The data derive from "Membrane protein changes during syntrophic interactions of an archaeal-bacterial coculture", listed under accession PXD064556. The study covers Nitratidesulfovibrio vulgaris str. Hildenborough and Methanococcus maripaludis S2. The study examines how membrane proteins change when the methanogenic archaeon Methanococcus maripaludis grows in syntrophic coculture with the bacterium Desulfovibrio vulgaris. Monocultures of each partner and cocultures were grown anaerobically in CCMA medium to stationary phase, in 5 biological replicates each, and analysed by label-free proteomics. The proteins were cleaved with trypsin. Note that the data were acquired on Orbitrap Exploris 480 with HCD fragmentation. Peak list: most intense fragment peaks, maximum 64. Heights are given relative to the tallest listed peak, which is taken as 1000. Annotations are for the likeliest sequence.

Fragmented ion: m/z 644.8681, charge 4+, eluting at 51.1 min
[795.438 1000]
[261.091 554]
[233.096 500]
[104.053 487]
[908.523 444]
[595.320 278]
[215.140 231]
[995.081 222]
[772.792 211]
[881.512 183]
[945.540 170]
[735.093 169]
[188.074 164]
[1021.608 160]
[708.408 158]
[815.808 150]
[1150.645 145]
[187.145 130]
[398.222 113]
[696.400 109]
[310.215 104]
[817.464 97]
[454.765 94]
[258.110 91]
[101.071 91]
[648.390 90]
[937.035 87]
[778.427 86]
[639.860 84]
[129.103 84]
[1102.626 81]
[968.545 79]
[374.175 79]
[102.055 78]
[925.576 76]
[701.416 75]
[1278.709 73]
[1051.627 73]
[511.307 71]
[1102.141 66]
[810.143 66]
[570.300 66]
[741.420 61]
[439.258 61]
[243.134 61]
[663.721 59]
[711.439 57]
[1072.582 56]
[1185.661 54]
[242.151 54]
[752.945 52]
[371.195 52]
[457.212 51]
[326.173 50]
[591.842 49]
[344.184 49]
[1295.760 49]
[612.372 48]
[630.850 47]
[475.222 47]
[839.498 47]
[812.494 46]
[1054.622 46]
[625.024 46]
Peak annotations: 101.071 immonium Q | 102.055 immonium E | 104.053 immonium M | 129.103 y1-H2O | 187.145 LT-CO internal | 215.140 LT internal | 233.096 a2 | 242.151 LQ internal | 243.134 EL internal | 258.110 QE internal | 261.091 b2 | 326.173 ELT-H2O internal | 344.184 ELT internal | 371.195 LQE internal | 374.175 b3 | 398.222 y6 2+ | 454.765 y7 2+ | 457.212 b4-H2O | 475.222 b4 | 511.307 y8 2+ | 570.300 b5-H2O | 595.320 y4 | 630.850 y10-H2O 2+ | 639.860 y10 2+ | 663.721 y16 3+ | 696.400 y11 2+ | 701.416 y17 3+ | 708.408 y5 | 735.093 y18 3+ | 752.945 y12 2+ | 772.792 y19 3+ | 778.427 b13 2+ | 795.438 y6 | 815.808 y20 3+ | 817.464 y13 2+ | 881.512 y14 2+ | 908.523 y7 | 937.035 y15-NH3 2+ | 945.540 y15 2+ | 995.081 y16 2+ | 1021.608 y8 | 1051.627 y17 2+ | 1072.582 b9 | 1102.141 y18 2+ | 1150.645 y9 | 1185.661 b10 | 1278.709 y10
Best match: MELTIVQKEILQELISIYREK, probability 99%
Formula: C116H198N28O35S | Precursor mass error: +5.3 ppm | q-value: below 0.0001 | Protein's organism: Methanococcus maripaludis | Neutral mass: 2575.443 Da